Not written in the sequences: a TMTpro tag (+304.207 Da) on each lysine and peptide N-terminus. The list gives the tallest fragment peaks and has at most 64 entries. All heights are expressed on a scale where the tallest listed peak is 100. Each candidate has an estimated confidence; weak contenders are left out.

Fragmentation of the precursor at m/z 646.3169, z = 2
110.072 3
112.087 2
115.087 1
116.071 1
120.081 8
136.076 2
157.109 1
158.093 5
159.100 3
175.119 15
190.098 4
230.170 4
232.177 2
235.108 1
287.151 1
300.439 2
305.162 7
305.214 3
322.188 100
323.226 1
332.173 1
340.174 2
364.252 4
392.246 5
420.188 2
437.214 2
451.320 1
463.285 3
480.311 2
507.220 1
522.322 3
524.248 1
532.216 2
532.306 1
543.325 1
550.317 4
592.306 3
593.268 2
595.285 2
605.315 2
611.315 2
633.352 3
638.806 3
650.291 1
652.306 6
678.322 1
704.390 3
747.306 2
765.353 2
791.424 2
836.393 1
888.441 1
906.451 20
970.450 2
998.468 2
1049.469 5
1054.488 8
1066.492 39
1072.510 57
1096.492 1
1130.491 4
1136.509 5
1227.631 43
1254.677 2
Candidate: SASM[Oxidation]ASDFR, probability 0.99
Modified residues: oxidation on M4
Formula: C47[13C]7H87N13[15N]2O19S
Precursor mass error: -0.5 ppm
Matched intensity: 48%
Bonds covered: 8 of 8
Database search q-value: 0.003
Source protein: Sorbin and SH3 domain-containing protein 2 (SORBS2, O94875)
Taxon: Homo sapiens
Neutral mass: 1290.619 Da
Termini: one end was not made by the enzyme
Order taken from the database: none
What each peak is: 175.119: y1, 322.188: y2, 437.214: y3, 524.248: y4, 595.285: y5, 392.246: b1, 463.285: b2, 550.317: b3, 970.450: b7, 157.109: y1-H2O, 158.093: y1-NH3, 305.162: y2-NH3, 420.188: y3-NH3, 507.220: y4-NH3, 678.322: y6-CH4SO, 765.353: y7-CH4SO, 836.393: y8-CH4SO, 532.306: b3-H2O, 633.352: b4-CH4SO, 704.390: b5-CH4SO, 791.424: b6-CH4SO, 906.451: b7-CH4SO, 364.252: a1, 522.322: a3, 112.087: imm. R-NH3, 120.081: imm. F, 305.214: cleaved tag

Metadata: The origin of the sample is Homo sapiens. enzyme=trypsin. Tandem mass spectra were obtained on Q Exactive HF-X. Peaks come from MaxQuant's processed lists, in which most multiply charged fragments are given as 1+.